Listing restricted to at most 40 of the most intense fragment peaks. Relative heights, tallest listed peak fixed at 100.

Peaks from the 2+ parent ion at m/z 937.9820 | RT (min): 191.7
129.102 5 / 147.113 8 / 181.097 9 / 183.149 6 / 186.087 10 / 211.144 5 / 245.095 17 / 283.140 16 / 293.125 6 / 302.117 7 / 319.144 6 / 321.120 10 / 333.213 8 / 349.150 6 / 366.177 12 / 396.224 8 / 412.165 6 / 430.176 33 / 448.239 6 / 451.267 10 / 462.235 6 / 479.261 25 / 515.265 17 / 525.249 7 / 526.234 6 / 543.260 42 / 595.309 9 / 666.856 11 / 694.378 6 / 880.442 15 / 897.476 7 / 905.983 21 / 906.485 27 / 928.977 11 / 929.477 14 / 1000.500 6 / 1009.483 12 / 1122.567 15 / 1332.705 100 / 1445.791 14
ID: M[+15.9949]PGQLPILEGEVFDSVK (99%)
Modifications: oxidation on M1; Formula: C84H135N19O27S; Precursor error: -0.1 ppm; Protein: Nucleoside diphosphate phosphatase ENTPD5 (ENTPD5, O75356); Position in protein: 71-87; Species: Homo sapiens; Measured neutral mass: 1873.949 Da; Residues the ladder does not order: M1-P2, P6-I7, G10-E11, S15-V16
Fragment assignments:
147.113 y_1
333.213 y_3
448.239 y_4
595.309 y_5
694.378 y_6
880.442 y_8
1009.483 y_9
1122.567 y_10
1332.705 y_12
666.856 y_12++
1445.791 y_13
245.095 b_2
302.117 b_3
430.176 b_4
543.260 b_5
129.102 y_1-H2O
181.097 b_2-CH4SO
366.177 b_4-CH4SO
412.165 b_4-H2O
479.261 b_5-CH4SO
525.249 b_5-H2O
526.234 b_5-NH3
515.265 a_5
905.983 precursor-CH4SO++
928.977 precursor-H2O++
929.477 precursor-NH3++
183.149 internal LP-CO
186.087 internal GQ
211.144 internal LP
283.140 internal PGQ
396.224 internal PGQL
906.485 precursor-CH4SO++ isotope

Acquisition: Taxonomy: Homo sapiens. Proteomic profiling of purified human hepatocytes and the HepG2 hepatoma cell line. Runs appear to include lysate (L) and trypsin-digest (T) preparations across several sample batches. The sample: method: Q Exactive, LC-MS/MS. The sample was digested using trypsin. Dissociation method: HCD.